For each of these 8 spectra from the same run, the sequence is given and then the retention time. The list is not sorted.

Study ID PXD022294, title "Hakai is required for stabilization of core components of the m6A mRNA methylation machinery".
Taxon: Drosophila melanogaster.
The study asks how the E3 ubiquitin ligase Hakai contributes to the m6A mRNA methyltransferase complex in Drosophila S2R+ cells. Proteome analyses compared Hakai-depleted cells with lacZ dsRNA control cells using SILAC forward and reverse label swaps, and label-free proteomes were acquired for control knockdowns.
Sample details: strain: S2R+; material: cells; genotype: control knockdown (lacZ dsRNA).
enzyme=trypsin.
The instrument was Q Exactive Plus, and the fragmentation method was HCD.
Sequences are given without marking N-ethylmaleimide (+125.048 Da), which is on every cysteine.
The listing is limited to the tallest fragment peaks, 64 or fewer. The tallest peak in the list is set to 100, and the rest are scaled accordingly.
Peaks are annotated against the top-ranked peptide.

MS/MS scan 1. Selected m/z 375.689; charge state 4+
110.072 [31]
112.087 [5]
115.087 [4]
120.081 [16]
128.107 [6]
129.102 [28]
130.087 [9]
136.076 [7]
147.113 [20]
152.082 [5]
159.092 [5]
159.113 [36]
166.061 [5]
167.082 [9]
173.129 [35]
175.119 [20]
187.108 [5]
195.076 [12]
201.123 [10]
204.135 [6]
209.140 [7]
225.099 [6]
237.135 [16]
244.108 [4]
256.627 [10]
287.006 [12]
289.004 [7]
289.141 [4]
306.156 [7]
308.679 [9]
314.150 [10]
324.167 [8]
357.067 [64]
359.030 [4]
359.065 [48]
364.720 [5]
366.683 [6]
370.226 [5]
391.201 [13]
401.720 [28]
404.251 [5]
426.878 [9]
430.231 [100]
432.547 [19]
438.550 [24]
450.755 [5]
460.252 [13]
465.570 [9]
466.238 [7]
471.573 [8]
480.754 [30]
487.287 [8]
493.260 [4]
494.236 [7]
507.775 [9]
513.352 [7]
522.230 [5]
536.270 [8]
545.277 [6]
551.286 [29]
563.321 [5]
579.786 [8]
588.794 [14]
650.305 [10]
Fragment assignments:
110.072 → imm. H
112.087 → imm. R-NH3
159.092 → imm. W
159.113 → a2
175.119 → y1
187.108 → b2
209.140 → VH-CO internal
225.099 → HS internal
237.135 → VH internal
244.108 → GW internal
306.156 → b3-H2O
308.679 → y5++
324.167 → b3
401.720 → y6++
430.231 → y7++
438.550 → y11+++
460.252 → y4
471.573 → y12+++
480.754 → y8++
522.230 → b5-H2O
536.270 → y9-H2O++
545.277 → y9++
579.786 → y10-H2O++
588.794 → y10++
Leading candidate: SVHSETGWRPTSR
ID confidence: 0.99
RT: 43.5 min

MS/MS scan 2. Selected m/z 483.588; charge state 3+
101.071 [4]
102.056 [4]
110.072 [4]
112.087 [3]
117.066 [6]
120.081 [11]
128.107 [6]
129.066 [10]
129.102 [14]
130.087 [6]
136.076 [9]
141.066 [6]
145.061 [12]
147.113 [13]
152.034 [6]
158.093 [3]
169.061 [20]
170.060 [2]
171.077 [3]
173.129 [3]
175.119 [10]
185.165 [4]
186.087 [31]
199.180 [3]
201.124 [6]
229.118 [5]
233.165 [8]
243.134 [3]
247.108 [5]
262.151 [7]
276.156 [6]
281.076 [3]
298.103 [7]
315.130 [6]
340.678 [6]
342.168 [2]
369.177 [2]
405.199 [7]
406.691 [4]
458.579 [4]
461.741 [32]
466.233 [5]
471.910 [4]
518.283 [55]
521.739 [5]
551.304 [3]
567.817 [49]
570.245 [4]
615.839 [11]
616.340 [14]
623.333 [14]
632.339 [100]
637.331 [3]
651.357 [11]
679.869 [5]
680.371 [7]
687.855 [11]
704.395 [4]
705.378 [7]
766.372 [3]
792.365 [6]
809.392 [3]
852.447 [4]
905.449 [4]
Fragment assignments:
101.071 → imm. Q
102.056 → imm. E
112.087 → imm. R-NH3
136.076 → imm. Y
158.093 → a2
169.061 → b2-NH3
175.119 → y1
186.087 → b2
201.124 → EV-CO internal
229.118 → EV internal
243.134 → LE internal
276.156 → y4++
298.103 → b3-NH3
315.130 → b3
340.678 → y5++
405.199 → y6++
461.741 → y7++
518.283 → y8++
551.304 → y4
567.817 → y9++
632.339 → y10++
687.855 → y11-NH3++
792.365 → y6-NH3
809.392 → y6
905.449 → y7-NH3
Leading candidate: GQEVILEEGRYR
ID confidence: 0.99
RT: 86.6 min

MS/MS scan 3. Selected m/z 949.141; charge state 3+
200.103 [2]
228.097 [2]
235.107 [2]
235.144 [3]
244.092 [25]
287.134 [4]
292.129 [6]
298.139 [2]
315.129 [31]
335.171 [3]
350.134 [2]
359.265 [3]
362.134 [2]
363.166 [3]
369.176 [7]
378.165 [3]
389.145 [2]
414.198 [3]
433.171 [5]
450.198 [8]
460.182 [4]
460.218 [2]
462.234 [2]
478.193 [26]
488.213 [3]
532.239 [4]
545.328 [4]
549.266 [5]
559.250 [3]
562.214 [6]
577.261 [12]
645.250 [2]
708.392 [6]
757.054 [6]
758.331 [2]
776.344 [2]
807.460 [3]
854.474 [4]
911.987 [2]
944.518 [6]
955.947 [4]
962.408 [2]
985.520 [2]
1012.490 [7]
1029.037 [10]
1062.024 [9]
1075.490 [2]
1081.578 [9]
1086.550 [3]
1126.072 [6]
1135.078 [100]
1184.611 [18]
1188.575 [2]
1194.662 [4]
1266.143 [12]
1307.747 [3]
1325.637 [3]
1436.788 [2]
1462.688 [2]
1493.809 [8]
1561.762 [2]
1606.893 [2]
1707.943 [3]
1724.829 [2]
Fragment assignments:
200.103 → AGA internal
235.107 → AY internal
244.092 → b3
287.134 → a4
292.129 → GAY internal
315.129 → b4
350.134 → DSF internal
359.265 → y3
363.166 → AGAY internal
450.198 → a5
460.182 → b5-H2O
478.193 → b5
545.328 → y5
549.266 → a6
559.250 → b6-H2O
562.214 → PDSFD internal
577.261 → b6
708.392 → y6
807.460 → y7
854.474 → y15++
911.987 → y16++
944.518 → y8
985.520 → y17++
1029.037 → y18++
1081.578 → y9
1086.550 → y19++
1126.072 → y20-H2O++
1135.078 → y20++
1184.611 → y21++
1194.662 → y10
1266.143 → y22++
1307.747 → y11
1436.788 → y12
1493.809 → y13
1606.893 → y14
1707.943 → y15
Leading candidate: DAGAYVPDSFDTLGELIHHVYGELVK
ID confidence: 0.99
RT: 216.5 min

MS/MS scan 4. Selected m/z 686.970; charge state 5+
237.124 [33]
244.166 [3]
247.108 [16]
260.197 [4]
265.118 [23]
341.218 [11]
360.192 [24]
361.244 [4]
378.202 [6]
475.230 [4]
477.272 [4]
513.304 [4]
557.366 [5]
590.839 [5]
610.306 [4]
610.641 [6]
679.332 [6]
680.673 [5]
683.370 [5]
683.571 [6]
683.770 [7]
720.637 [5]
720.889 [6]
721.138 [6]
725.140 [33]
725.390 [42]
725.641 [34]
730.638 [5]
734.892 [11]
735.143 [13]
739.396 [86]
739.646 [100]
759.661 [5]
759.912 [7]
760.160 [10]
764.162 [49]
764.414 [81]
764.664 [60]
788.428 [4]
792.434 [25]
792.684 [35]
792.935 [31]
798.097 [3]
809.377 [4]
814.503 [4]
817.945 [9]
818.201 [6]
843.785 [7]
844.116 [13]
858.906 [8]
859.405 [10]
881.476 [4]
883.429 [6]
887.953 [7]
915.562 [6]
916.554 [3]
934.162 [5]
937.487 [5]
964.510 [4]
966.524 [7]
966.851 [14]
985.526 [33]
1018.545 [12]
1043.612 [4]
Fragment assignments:
237.124 → a2
247.108 → b2-H2O
260.197 → y2
265.118 → b2
341.218 → VAVA internal
360.192 → b3-H2O
361.244 → y3
378.202 → b3
477.272 → b4
513.304 → y9-H2O++
557.366 → y5
590.839 → y10++
683.370 → p-H2O^5
683.571 → p-NH3^5
683.770 → p-NH3^5 M+1
798.097 → y21+++
814.503 → y7
843.785 → y22+++
844.116 → y22+++ M+1
881.476 → y23+++
915.562 → y8
934.162 → y25+++
966.524 → y26+++
966.851 → y26+++ M+1
985.526 → y27+++
1018.545 → y28+++
1043.612 → y9
Leading candidate: YTIVGPGTIHSHRDYNVAVAVHQTKEPVTLK
ID confidence: 0.99
RT: 115.9 min

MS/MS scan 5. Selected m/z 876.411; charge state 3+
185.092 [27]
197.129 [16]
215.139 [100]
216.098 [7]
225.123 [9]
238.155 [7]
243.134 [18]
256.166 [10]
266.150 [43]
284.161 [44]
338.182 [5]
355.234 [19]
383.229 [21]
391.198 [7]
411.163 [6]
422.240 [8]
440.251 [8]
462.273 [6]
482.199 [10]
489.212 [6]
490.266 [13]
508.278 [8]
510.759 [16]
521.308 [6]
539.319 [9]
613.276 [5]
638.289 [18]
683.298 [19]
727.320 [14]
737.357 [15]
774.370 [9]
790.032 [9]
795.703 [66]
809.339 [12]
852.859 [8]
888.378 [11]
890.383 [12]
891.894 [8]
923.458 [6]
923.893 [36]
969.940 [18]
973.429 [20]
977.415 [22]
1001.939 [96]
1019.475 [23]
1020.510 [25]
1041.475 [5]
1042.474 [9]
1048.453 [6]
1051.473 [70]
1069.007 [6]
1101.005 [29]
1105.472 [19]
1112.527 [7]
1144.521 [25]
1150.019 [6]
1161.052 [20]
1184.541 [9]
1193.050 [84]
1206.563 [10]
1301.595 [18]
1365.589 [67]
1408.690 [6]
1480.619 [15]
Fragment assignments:
185.092 → PS internal
215.139 → a2
216.098 → GAS internal
225.123 → b2-H2O
243.134 → b2
256.166 → VVG internal
266.150 → PSV-H2O internal
284.161 → PSV internal
338.182 → y2
355.234 → VVGV internal
383.229 → PSVV internal
411.163 → ASHD internal
440.251 → PSVVG internal
489.212 → y7++
508.278 → b5-H2O
539.319 → PSVVGV internal
613.276 → y4
683.298 → y11++
727.320 → y5
795.703 → y22+++
809.339 → y13++
852.859 → y14++
888.378 → y15++
890.383 → y6
891.894 → y16-CH4SO++
923.893 → y16++
969.940 → y18-CH4SO++
973.429 → y17++
977.415 → y7
1001.939 → y18++
1019.475 → y19-CH4SO++
1041.475 → y9-CH4SO
1042.474 → y19-H2O++
1048.453 → y8
1051.473 → y19++
1069.007 → y20-CH4SO++
1101.005 → y20++
1105.472 → y9
1112.527 → y21-CH4SO++
1144.521 → y21++
1161.052 → y22-CH4SO++
1184.541 → y22-NH3++
1193.050 → y22++
1301.595 → y11-CH4SO
1365.589 → y11
1480.619 → y12
Leading candidate: EIPSVVGVAASHDPYGASYNM(+15.99)QYR
ID confidence: 0.99
RT: 144.5 min

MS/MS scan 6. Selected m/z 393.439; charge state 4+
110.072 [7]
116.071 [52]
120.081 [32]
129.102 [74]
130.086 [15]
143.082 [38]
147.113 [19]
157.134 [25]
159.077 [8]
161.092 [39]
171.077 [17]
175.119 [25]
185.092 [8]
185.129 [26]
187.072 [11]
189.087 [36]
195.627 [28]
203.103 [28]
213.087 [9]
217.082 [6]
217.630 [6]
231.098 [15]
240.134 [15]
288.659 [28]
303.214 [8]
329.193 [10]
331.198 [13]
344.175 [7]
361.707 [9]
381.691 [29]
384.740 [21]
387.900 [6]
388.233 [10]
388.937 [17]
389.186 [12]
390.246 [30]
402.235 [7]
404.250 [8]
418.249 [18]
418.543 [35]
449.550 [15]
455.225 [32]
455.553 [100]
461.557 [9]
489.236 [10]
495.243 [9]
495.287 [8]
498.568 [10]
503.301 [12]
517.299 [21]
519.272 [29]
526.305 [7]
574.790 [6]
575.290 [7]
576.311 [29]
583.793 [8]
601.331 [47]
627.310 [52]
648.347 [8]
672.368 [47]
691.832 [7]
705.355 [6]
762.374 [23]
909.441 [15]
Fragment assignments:
120.081 → imm. F
159.077 → GE-CO internal
161.092 → a2
171.077 → b2-H2O
175.119 → y1
187.072 → GE internal
189.087 → b2
195.627 → y3++
203.103 → TE-CO internal
213.087 → TE-H2O internal
217.082 → ES internal
231.098 → TE internal
288.659 → y5++
303.214 → y2
344.175 → y6-H2O++
381.691 → y7++
388.937 → p-H2O++++
389.186 → p-NH3++++
390.246 → y3
418.543 → y11+++
455.225 → y8++
461.557 → y12+++
495.243 → y13+++
519.272 → y9++
574.790 → y10-H2O++
575.290 → y10-H2O++ M+1
576.311 → y5
583.793 → y10++
627.310 → y11++
691.832 → y12++
705.355 → y6
762.374 → y7
909.441 → y8
Leading candidate: STESEKFGEGESKR
ID confidence: 0.99
Apparently also in the isolation window: IAAQAPSK (2+), giving y1 147.113, b2 185.129, y3 331.198, y4 402.235, y6 601.331, y7 672.368
RT: 23.9 min

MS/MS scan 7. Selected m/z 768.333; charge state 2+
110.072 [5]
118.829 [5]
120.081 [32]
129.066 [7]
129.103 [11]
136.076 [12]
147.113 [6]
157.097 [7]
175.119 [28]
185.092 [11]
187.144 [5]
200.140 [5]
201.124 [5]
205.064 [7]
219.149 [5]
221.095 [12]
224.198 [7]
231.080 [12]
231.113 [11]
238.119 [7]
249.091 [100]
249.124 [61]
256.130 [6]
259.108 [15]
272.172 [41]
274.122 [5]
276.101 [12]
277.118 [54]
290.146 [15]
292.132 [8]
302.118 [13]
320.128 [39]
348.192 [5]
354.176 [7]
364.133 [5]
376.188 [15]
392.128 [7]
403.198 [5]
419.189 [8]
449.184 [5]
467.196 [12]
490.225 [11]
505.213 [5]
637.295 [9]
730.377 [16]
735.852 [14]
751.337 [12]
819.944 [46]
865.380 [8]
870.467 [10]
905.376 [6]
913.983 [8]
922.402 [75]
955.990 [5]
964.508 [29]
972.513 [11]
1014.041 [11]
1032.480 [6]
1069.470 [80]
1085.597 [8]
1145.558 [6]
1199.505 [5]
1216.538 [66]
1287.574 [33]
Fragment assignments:
120.081 → imm. F
175.119 → y1
185.092 → b2-CH4SO
221.095 → a2
231.080 → b2-H2O
249.091 → b2
256.130 → b3-CH4SO
290.146 → y2
292.132 → a3
302.118 → b3-H2O
320.128 → b3
403.198 → b4-CH4SO
419.189 → y3
449.184 → b4-H2O
467.196 → b4
490.225 → y4
637.295 → y5
751.337 → y6
865.380 → y7
905.376 → y8-NH3
922.402 → y8
1069.470 → y9
1199.505 → y10-NH3
1216.538 → y10
1287.574 → y11
Leading candidate: M(+15.99)TAFFGNNFAEDR
ID confidence: 0.99
RT: 130.8 min

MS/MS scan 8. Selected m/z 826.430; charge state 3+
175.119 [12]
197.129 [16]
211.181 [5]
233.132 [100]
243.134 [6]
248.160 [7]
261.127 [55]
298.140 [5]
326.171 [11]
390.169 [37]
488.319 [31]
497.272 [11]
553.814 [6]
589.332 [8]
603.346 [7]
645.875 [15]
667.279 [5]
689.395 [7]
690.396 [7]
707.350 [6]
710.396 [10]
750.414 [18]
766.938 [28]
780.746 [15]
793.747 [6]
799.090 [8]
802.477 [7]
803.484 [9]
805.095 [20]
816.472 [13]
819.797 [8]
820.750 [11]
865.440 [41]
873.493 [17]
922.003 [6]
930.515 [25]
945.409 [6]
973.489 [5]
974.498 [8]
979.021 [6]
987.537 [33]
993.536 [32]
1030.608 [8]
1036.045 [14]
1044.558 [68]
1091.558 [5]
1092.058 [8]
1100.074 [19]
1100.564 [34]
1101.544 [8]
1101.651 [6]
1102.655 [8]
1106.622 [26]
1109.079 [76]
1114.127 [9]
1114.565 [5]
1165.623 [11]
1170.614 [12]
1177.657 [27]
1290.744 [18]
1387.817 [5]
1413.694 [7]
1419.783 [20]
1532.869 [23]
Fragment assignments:
175.119 → y1
197.129 → b2-CH4SO
233.132 → a2
243.134 → LE internal
261.127 → b2
326.171 → b3-CH4SO
390.169 → b3
488.319 → y4
497.272 → y8++
553.814 → y9++
589.332 → y10++
603.346 → y5
645.875 → y11++
710.396 → y12++
750.414 → y6
766.938 → y13++
805.095 → p-CH4SO+++
816.472 → y14++
820.750 → p-NH3+++
865.440 → y7
873.493 → y15++
922.003 → y16-NH3++
930.515 → y16++
945.409 → b8
979.021 → y17-NH3++
987.537 → y17++
993.536 → y8
1036.045 → y18-NH3++
1044.558 → y18++
1100.074 → y19-H2O++
1100.564 → y19-NH3++
1106.622 → y9
1109.079 → y19++
1165.623 → y20++
1177.657 → y10
1290.744 → y11
1419.783 → y12
1532.869 → y13
Leading candidate: M(+15.99)LENNNNVLELALKDFDSILR
ID confidence: 0.99
RT: 216.3 min